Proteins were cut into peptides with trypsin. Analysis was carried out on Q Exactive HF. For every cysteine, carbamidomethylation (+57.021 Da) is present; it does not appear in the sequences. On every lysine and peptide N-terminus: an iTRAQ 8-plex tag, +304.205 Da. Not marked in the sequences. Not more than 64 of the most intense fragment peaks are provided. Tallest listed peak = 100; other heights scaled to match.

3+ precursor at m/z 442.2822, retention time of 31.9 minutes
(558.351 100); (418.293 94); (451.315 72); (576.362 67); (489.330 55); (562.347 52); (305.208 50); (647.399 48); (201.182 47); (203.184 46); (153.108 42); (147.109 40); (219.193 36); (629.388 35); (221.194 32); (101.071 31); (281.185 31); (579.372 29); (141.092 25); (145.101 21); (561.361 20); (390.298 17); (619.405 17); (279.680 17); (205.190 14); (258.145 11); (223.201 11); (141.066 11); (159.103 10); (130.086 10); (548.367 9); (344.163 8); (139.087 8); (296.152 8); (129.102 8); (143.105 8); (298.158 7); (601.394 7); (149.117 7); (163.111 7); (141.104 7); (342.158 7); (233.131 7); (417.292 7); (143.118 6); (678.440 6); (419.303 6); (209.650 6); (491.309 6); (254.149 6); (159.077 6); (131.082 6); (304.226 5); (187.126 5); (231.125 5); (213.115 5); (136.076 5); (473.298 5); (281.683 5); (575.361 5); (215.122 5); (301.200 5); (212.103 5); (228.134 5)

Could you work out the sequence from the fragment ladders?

At charge 3+, a precursor m/z of 442.2822 gives a neutral mass of 1323.825 Da.

Reading the y ions from the C-terminus, with water plus a proton (19.018) as the start:
y1 451.315: +432.297 = K(+304.21)
y2 579.372: +128.057 = Q
y3 678.440: +99.068 = V
From the final y ion to the full peptide (MH+): 646.39 = maybe R + W, after taking off the terminal +304.21; order not shown

b ions read from the N-terminal end; the starting point is a proton (1.007):
b1 418.293: +417.286 = L/I with the terminal +304.21
b2 489.330: +71.037 = A
b3 576.362: +87.032 = S
b4 647.399: +71.037 = A
The gap from the last b ion to the whole peptide (MH+, less water) is 659.42, which corresponds to a stretch that the mass alone does not identify

The sequence assigned to this spectrum is IASAVQK, and its computed mass is 1323.834 Da. The mass differences alone cannot distinguish L from I.

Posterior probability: 99%
Fragment ions: 101.071 (imm. Q), 228.134 (internal-VQ), 258.145 (internal-SAV), 305.208 (cleaved tag), 390.298 (a(1)), 418.293 (b(1)), 451.315 (y(1)), 489.330 (b(2)), 548.367 (a(3)), 558.351 (b(3)-H2O), 561.361 (y(2)-H2O), 562.347 (y(2)-NH3), 576.362 (b(3)), 579.372 (y(2)), 619.405 (a(4)), 629.388 (b(4)-H2O), 647.399 (b(4)), 678.440 (y(3))